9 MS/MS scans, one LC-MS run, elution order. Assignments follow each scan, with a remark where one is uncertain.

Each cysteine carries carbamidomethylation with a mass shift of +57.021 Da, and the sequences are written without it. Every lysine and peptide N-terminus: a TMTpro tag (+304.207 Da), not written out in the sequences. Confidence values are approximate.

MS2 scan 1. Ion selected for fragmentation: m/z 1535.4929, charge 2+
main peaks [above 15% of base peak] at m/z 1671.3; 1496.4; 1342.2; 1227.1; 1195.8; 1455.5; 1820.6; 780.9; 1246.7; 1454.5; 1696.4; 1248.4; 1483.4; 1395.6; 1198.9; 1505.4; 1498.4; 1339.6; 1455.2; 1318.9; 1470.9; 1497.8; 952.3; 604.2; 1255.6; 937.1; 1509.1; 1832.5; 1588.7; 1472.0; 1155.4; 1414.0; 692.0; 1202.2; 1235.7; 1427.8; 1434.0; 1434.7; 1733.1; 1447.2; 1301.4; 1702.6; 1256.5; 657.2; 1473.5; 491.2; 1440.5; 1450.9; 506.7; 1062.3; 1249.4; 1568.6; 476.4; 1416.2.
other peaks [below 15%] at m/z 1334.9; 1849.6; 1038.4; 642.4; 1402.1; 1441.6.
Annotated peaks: none
What it could be: no reliable match

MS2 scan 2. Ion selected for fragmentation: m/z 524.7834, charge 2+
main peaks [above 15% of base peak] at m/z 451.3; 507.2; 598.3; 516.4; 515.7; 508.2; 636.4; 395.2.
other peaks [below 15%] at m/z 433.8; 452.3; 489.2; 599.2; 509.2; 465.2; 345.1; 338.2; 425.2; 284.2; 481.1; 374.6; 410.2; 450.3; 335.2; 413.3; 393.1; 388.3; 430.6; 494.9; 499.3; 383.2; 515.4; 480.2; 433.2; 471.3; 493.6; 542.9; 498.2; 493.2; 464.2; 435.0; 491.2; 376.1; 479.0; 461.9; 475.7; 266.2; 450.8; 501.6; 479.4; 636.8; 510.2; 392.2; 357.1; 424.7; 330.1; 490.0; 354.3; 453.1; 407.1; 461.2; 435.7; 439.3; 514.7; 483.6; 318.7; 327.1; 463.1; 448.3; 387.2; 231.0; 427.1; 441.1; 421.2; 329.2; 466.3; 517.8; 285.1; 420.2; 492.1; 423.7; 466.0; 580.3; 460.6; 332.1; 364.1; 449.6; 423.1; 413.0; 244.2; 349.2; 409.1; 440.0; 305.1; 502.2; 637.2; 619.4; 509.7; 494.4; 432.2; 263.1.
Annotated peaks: none
What it could be: not identified

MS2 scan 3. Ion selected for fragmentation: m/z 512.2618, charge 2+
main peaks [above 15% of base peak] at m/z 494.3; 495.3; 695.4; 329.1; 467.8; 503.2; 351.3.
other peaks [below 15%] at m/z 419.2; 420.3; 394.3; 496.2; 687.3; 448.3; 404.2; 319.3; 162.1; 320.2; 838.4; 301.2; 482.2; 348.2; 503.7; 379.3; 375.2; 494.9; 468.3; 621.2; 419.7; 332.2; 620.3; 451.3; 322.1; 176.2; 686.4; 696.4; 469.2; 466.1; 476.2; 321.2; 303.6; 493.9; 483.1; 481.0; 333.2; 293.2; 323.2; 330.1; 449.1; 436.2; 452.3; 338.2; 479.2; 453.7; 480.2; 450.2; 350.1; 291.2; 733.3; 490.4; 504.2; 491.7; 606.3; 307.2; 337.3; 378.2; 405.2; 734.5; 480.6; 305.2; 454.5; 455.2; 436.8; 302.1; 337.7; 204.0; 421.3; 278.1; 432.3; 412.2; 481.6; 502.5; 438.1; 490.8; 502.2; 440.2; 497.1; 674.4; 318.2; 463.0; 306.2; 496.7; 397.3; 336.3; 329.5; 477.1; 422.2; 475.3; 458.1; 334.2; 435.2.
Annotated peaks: none
What it could be: unidentified

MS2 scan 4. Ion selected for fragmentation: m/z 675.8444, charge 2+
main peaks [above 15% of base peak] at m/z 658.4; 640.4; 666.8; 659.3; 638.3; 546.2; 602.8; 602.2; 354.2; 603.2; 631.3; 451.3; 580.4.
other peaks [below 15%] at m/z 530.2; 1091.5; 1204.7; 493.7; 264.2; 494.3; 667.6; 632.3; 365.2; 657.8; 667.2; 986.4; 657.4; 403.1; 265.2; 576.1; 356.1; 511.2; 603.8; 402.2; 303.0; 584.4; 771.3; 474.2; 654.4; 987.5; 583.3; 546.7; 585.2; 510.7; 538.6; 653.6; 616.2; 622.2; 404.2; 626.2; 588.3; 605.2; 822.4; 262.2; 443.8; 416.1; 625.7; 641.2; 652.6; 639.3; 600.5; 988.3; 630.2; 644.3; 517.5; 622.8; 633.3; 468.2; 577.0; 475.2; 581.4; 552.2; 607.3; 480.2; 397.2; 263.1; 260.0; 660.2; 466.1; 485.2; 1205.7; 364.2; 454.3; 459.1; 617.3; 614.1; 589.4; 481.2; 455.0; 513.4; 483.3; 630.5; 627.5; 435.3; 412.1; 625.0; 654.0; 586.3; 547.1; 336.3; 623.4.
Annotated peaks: none
What it could be: none found

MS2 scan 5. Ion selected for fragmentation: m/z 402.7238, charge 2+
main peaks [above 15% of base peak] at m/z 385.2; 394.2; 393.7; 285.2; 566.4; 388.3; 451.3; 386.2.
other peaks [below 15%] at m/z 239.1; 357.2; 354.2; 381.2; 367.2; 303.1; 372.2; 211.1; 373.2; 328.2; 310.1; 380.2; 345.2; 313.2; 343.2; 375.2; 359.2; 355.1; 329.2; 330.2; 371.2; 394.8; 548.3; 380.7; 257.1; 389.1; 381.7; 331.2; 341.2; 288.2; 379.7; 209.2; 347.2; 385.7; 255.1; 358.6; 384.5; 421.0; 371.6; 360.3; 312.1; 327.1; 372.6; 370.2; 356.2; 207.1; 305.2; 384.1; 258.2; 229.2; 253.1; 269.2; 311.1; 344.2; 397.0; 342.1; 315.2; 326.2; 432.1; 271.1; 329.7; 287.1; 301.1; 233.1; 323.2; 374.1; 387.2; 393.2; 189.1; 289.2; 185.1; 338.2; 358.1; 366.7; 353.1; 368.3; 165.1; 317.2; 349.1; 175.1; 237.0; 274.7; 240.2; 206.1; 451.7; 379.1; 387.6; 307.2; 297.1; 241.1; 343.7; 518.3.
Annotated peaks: none
What it could be: no reliable match

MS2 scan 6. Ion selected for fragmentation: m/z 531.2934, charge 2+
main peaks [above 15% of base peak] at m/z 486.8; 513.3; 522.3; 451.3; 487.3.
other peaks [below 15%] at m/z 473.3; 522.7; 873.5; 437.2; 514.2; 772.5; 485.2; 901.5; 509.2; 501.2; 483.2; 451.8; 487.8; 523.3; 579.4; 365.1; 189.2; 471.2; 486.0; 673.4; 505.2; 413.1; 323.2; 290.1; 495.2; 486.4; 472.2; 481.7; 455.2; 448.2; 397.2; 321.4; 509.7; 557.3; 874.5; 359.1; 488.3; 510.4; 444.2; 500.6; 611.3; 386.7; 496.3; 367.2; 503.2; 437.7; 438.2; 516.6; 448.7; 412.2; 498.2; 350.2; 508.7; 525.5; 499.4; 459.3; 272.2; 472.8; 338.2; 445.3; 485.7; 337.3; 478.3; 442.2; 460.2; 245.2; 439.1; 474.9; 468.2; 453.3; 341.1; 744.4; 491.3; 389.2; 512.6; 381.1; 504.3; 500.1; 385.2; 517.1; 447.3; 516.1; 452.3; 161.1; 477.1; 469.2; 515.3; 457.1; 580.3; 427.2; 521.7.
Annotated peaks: none
What it could be: no reliable match

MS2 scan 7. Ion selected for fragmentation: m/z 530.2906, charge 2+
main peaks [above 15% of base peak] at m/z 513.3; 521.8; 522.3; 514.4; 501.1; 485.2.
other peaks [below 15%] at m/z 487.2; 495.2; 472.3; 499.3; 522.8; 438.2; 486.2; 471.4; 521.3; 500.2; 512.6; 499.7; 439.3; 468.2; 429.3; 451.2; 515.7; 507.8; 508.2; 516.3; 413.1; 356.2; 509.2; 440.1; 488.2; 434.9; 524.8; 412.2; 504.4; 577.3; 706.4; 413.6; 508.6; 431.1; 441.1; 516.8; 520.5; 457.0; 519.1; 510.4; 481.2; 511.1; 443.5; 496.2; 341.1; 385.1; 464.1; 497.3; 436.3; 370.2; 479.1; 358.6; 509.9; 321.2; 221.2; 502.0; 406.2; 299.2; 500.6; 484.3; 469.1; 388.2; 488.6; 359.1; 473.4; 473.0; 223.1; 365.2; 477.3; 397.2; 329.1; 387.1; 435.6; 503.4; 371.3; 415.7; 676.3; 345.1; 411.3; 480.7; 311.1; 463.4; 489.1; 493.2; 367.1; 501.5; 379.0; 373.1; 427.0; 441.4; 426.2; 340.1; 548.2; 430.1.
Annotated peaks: none
What it could be: unidentified

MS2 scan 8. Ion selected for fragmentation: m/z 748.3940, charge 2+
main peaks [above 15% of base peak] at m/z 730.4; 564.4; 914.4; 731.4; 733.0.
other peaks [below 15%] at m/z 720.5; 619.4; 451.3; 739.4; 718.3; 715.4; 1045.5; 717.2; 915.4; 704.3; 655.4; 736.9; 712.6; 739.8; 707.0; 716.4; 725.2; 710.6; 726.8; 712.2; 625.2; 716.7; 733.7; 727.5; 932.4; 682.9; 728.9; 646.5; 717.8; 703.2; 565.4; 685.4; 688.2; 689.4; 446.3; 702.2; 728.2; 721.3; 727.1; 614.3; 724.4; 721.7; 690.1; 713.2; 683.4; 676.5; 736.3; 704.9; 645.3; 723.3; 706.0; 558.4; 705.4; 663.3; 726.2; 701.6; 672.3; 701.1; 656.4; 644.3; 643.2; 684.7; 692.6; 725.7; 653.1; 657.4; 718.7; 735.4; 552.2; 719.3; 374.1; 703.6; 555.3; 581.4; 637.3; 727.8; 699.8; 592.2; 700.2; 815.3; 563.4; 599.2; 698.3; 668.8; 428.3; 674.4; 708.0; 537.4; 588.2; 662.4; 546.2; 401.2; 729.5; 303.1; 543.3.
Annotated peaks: none
What it could be: unknown

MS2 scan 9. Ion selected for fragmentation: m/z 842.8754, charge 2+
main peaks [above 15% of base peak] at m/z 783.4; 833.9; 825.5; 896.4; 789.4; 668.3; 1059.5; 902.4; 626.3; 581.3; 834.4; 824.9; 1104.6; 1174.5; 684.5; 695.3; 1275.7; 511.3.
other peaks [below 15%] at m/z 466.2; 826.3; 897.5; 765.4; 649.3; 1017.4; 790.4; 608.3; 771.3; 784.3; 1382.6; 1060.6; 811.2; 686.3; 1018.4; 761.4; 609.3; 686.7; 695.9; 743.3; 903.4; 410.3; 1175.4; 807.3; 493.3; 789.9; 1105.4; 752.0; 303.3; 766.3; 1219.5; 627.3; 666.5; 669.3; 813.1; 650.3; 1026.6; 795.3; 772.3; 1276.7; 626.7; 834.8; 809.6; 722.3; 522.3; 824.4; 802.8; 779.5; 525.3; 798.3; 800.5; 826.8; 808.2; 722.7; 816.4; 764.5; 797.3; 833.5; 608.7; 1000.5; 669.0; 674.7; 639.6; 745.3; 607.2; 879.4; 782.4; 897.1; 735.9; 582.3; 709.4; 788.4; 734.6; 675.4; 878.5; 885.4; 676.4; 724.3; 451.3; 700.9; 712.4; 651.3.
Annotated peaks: none
What it could be: no peptide assigned

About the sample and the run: organism=Homo sapiens. Experimental condition: strain: Ramos; material: cells; extract: streptavidin enrichment of probe-labelled proteins (protein-directed ABPP); method: TMT multiplex, MS3, Orbitrap; multiplexed conditions: DMSO or competitors FWG-1A, FWG-1B, FWG-2A, FWG-2B (50 µM, 3 h) followed by alkyne probes FWG-3A, FWG-3B, FWG-4A, FWG-4B (10 µM, 1 h); fraction: 02. The protease here was trypsin. Fragment ions were generated by CID. Fragment masses are of low resolution, good to about 0.5 m/z.